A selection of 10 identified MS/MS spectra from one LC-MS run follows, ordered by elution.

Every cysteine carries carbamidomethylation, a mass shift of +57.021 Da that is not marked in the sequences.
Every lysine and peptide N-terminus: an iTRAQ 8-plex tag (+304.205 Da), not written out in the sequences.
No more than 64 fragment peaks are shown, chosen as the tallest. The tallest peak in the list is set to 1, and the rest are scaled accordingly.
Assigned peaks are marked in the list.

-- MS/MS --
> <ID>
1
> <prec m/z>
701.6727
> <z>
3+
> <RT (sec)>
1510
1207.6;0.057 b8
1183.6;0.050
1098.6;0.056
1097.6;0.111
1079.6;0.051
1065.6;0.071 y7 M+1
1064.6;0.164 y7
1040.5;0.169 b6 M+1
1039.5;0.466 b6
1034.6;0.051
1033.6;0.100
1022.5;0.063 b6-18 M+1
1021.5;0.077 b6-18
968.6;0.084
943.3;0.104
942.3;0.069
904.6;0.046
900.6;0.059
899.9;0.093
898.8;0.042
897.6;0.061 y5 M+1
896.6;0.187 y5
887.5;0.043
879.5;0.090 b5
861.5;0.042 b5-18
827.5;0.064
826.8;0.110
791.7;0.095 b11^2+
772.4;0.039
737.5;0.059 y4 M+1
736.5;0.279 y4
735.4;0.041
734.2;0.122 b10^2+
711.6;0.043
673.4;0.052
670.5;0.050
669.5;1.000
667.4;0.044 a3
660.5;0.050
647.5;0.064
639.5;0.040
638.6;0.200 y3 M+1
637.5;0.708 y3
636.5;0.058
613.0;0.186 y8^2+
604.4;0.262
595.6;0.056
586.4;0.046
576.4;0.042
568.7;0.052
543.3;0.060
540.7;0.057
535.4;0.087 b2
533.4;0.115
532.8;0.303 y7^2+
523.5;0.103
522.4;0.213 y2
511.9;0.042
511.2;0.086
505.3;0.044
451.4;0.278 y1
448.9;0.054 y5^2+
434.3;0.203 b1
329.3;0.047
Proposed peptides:
1. ETCPSCPACVDAK, probability 99%
Backbone bonds with an ion: 9 of 12
Order not shown by the fragments: C3-S5, P7-A8

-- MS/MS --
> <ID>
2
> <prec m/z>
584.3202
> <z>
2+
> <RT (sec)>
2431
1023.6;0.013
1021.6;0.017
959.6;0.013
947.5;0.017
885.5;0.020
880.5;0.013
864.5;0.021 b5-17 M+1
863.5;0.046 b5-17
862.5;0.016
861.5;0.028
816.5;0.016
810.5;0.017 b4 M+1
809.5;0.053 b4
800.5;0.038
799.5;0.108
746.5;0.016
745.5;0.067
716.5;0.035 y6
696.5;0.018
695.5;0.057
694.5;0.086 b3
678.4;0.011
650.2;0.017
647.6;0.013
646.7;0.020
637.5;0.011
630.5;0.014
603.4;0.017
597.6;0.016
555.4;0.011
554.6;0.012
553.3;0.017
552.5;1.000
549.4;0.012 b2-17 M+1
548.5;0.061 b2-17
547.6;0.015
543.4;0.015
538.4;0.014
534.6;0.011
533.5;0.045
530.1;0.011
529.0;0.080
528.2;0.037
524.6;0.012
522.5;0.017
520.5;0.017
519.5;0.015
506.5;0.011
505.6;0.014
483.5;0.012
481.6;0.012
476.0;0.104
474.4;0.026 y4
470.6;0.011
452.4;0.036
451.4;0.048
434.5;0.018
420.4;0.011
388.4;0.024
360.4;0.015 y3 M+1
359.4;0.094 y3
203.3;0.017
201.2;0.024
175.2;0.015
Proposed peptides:
1. M[+15.9949]IEDAIR, probability 90%
Backbone bonds with an ion: 3 of 6
Protein match: RAF proto-oncogene serine/threonine-protein kinase (Raf1, P11345)
Protein positions: 276-282
Order not shown by the fragments: I2-E3, A5-R7

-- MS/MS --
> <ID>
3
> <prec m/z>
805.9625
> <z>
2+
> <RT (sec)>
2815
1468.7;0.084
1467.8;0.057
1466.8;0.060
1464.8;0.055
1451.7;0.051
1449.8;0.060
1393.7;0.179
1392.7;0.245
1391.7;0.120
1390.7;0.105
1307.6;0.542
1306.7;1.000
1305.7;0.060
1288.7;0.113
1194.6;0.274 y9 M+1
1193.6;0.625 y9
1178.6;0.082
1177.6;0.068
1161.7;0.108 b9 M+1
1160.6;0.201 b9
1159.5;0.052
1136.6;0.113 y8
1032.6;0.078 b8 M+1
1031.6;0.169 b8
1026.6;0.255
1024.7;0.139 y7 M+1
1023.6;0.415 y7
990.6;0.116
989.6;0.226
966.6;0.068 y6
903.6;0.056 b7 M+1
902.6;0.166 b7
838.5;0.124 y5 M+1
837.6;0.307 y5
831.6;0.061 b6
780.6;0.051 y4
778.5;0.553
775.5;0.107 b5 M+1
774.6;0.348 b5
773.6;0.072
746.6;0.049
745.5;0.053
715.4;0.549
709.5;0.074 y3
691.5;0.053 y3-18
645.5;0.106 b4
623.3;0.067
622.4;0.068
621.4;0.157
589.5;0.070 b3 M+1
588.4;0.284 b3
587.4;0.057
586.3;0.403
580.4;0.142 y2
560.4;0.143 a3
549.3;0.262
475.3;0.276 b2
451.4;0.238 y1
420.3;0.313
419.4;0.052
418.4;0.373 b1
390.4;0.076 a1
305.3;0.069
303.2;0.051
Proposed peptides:
1. LGLGEGAEEK, probability 99%
Backbone bonds with an ion: 9 of 9
Protein match: Regulator of chromosome condensation 1 (Rcc1, A0A8I6AEW5)
Protein positions: 407-416
Order not shown by the fragments: none

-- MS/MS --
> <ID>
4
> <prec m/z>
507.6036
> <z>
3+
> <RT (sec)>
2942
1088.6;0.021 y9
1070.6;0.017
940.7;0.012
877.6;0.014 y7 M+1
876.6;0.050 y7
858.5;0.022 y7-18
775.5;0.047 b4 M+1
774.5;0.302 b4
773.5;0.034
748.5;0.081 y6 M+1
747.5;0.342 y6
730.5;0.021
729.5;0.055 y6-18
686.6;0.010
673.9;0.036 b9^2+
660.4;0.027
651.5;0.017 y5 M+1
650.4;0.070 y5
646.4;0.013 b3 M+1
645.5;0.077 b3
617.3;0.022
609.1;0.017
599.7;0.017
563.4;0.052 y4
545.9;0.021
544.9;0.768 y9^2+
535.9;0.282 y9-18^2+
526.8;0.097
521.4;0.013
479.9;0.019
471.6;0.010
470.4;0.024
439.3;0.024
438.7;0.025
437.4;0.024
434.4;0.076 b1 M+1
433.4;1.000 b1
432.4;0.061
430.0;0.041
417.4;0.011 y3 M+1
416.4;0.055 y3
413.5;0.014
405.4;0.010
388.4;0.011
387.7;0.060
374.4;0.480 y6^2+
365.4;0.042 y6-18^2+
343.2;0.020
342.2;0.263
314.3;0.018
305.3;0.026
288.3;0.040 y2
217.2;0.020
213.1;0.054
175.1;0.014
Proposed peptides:
1. QPDEPSFQIR, probability 99%
Backbone bonds with an ion: 8 of 9
Protein match: small monomeric GTPase (Rab37, A0A8I6ALE4)
Protein positions: 228-237
Order not shown by the fragments: P2-D3

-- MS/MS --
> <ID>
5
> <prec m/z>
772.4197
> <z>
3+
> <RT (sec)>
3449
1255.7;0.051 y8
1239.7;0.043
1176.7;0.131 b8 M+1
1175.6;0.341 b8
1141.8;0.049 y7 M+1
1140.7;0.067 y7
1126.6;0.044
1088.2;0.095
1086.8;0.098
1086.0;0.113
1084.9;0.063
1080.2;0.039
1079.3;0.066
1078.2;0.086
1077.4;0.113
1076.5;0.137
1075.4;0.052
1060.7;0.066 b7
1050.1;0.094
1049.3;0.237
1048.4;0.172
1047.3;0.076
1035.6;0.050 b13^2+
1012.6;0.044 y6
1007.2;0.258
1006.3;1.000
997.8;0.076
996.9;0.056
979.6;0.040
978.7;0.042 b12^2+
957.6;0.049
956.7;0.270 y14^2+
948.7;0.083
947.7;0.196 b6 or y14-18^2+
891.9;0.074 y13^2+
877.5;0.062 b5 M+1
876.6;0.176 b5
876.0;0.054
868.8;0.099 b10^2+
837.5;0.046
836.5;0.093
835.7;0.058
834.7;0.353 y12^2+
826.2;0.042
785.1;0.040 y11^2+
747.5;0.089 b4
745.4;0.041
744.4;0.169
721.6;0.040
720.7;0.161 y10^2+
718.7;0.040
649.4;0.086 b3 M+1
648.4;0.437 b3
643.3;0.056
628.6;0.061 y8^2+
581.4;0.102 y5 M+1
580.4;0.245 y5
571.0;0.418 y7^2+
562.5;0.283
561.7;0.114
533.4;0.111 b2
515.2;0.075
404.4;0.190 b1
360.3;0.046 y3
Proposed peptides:
1. VEDVEALDQKGYNAR, probability 99%
Backbone bonds with an ion: 11 of 14
Protein match: Alpha-1,4 glucan phosphorylase (Pygb, G3V6Y6)
Protein positions: 716-730
Order not shown by the fragments: A6-L7, G11-Y12, A14-R15

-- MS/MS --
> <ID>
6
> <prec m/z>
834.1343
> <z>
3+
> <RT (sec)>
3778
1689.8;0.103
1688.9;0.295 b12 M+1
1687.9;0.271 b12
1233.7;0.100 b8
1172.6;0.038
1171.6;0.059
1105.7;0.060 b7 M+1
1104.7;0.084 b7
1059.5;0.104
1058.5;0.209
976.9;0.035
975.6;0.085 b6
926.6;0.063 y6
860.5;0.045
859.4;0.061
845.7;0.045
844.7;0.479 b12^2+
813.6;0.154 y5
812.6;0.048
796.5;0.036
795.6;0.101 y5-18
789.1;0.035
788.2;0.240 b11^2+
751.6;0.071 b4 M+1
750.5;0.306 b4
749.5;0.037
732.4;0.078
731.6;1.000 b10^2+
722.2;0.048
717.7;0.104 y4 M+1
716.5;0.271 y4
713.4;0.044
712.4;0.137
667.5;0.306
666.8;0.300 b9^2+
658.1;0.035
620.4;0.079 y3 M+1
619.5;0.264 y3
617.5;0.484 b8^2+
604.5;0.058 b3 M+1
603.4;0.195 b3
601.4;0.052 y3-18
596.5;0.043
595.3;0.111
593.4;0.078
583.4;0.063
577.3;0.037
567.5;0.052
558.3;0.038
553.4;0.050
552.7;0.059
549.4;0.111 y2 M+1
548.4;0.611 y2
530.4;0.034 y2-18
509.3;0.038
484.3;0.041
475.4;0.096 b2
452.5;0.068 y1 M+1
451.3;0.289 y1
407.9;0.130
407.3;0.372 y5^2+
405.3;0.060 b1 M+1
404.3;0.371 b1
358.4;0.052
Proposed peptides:
1. VAQM[+15.9949]PQEEVELLPPAPK, probability 99%
Backbone bonds with an ion: 15 of 16
Protein match: Brd3 protein (Brd3, A0A0G2K5C4)
Protein positions: 137-153
Order not shown by the fragments: P5-Q6

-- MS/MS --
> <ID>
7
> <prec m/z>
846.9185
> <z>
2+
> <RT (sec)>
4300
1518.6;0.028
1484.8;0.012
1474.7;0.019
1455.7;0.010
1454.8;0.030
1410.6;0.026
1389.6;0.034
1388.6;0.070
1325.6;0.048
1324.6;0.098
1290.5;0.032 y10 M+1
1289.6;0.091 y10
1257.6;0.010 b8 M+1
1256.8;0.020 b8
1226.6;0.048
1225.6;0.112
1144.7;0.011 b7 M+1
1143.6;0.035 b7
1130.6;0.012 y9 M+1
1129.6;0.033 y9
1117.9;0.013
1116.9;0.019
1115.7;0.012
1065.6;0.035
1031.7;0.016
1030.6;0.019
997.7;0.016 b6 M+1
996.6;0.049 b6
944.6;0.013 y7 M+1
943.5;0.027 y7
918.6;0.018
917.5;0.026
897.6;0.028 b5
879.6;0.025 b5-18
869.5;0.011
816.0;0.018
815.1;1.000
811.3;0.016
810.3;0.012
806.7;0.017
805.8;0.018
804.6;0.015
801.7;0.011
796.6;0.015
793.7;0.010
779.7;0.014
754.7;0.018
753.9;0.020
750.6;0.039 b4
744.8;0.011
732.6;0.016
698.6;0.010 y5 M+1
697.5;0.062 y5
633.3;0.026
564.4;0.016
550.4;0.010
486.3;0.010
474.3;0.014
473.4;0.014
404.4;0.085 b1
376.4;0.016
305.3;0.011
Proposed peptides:
1. VCGEFVFLM[+15.9949]DR, probability 99%
Backbone bonds with an ion: 7 of 10
Order not shown by the fragments: G3-E4, M9-R11

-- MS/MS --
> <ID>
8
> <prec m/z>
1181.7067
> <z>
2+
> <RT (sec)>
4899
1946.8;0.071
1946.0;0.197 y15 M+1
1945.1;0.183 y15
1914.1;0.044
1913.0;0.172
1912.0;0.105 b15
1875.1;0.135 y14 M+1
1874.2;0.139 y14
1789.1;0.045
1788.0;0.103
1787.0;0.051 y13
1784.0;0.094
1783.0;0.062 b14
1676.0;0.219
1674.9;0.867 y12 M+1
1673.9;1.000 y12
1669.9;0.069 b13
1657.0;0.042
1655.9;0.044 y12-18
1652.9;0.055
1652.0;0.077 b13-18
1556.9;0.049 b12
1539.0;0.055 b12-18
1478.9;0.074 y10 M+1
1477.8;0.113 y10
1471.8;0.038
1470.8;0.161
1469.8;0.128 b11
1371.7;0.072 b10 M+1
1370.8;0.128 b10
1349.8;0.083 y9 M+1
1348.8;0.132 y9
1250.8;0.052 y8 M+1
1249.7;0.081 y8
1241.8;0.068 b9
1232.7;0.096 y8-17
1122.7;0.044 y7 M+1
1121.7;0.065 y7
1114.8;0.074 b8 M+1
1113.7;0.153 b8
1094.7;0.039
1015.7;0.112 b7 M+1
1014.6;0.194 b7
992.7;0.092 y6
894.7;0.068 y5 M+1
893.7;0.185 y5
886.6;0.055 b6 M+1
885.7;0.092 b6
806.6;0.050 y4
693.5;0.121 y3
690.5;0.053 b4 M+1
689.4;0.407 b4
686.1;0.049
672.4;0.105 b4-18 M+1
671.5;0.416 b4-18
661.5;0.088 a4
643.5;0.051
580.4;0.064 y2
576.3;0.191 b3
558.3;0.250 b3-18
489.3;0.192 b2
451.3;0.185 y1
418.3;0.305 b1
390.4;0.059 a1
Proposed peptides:
1. IASLPVEVQEVSLLEK, probability 99%
Backbone bonds with an ion: 14 of 15
Protein match: Regulation of nuclear pre-mRNA domain-containing protein 1A (RGD1307374_predicted, A6J2K6)
Protein positions: 292-307
Order not shown by the fragments: P5-V6

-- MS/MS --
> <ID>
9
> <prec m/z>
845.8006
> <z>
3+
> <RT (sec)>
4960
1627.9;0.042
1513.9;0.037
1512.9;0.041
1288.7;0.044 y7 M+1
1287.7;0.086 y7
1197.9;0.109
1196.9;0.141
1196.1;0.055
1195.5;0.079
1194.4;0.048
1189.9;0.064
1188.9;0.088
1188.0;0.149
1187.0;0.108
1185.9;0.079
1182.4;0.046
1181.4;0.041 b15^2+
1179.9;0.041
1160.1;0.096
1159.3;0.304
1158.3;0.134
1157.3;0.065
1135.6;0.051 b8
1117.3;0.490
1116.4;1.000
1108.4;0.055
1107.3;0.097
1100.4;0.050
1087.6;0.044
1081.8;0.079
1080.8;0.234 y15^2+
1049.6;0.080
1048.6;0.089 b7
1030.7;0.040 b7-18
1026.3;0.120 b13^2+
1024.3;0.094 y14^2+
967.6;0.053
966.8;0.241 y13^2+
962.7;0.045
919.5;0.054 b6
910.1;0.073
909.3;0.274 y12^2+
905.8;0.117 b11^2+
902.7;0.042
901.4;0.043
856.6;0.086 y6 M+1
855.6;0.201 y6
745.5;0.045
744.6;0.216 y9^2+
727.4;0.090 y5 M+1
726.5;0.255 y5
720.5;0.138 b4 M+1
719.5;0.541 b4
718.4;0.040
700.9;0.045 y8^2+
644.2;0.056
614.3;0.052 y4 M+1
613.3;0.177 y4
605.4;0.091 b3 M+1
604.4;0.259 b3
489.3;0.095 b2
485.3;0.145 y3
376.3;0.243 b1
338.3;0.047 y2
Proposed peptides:
1. ALDDISESIKELQFYR, probability 99%
Backbone bonds with an ion: 14 of 15
Protein match: Oligoribonuclease, mitochondrial (Rexo2, Q5U1X1)
Protein positions: 196-211
Order not shown by the fragments: I5-S6

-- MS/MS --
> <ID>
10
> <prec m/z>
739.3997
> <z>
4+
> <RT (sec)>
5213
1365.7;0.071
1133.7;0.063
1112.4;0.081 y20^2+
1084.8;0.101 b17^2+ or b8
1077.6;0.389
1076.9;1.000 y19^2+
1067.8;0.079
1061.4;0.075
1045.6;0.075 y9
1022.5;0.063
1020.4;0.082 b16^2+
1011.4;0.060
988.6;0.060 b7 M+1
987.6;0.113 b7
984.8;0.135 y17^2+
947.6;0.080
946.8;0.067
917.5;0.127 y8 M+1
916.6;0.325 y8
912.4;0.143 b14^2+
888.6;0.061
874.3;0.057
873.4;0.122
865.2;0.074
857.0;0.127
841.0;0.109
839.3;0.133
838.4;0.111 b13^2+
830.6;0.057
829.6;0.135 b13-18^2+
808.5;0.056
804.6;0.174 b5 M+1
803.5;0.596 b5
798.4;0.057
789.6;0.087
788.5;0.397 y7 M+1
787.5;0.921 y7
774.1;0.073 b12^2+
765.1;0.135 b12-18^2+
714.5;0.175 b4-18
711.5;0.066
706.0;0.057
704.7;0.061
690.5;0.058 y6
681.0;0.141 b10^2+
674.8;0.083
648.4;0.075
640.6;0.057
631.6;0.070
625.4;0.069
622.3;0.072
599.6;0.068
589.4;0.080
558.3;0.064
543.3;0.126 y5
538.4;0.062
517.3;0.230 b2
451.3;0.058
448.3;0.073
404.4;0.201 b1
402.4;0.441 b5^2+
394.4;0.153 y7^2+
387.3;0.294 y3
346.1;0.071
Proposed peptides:
1. VLSQAPSPLYSVEFSEEPFGVIVR, probability 99%
Backbone bonds with an ion: 15 of 23
Order not shown by the fragments: S3-Q4, P6-S7, P8-Y10, S11-V12, G20-V21, I22-R24

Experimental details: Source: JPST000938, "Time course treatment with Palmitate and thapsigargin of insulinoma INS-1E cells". Sample from Rattus rattus. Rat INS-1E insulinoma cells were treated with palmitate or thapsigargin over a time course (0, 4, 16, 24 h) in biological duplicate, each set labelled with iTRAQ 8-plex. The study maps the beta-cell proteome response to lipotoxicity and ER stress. Recorded for this sample: material: INS-1E insulinoma cells; strain: INS-1E. enzyme=trypsin. The measurements used LTQ Orbitrap Velos as the mass spectrometer and CID for fragmentation. The fragment scans are low resolution (about ±0.5 m/z).